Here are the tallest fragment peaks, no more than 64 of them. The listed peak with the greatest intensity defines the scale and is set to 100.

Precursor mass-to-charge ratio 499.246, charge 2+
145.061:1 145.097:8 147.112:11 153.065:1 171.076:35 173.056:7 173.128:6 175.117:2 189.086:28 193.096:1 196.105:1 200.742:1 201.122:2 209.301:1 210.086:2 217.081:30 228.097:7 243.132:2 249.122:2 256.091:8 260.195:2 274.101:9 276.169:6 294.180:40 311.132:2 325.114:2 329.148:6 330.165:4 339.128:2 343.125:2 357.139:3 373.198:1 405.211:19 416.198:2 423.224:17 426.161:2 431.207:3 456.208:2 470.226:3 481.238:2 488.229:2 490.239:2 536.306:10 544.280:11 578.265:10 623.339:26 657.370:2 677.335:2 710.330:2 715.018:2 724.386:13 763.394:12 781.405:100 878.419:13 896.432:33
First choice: TDGTSIEFK
How sure: near certain
Mods: none; Molecular formula: C43H68N10O17; Calculated mass: 996.4764 Da; Intensity explained: 77%; Bonds covered: 8 of 8; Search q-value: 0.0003; Termini: one end was not made by the enzyme; Stretches of unproven order: none
Ions assigned: int(DG-CO) (145.061), y1 (147.112), int(DG) (173.056), int(SI-CO) (173.128), a2 (189.086), int(SI) (201.122), b2 (217.081), int(IE) (243.132), b3-H2O (256.091), b3 (274.101), y2-H2O (276.169), y2 (294.180), int(SIE) (330.165), b4-H2O (357.139), y3-H2O (405.211), y3 (423.224), prec-H2O 2+ (490.239), y4 (536.306), y5 (623.339), y6 (724.386), y7-H2O (763.394), y7 (781.405), y8-H2O (878.419), y8 (896.432)

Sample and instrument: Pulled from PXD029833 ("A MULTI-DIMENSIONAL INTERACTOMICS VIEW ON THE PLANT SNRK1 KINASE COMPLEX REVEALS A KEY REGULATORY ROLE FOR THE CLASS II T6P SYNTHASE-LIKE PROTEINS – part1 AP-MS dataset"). This one is from Arabidopsis thaliana. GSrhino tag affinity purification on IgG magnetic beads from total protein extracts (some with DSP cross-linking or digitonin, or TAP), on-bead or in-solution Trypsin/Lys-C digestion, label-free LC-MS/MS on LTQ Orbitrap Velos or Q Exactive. Proteolytic enzyme: trypsin.